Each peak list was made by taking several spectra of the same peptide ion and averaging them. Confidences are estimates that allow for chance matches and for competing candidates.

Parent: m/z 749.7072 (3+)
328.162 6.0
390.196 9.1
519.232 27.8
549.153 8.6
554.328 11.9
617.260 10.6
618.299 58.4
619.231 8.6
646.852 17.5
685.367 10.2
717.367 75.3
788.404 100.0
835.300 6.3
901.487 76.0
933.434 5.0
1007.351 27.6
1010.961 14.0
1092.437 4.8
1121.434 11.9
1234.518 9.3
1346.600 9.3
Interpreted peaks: internal PVM = 328.16; y3 = 390.20; y4 = 519.23; b5 = 554.33; y5 = 618.30; internal PVMMC[Carbamidomethyl] = 619.23; b6 = 685.37; y6 = 717.37; y7 = 788.40; y8 = 901.49; y18++ = 1010.96; b12 = 1346.60
Plausible peptides:
1. ILPVMMC[Carbamidomethyl]SEDGILAVVEQDK [high, 90%]
Elemental formula: C96H163N23O32S3
Backbone bonds with an ion: 9 of 19

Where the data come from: Sample species: Zea mays. How were the ions fragmented? By CID.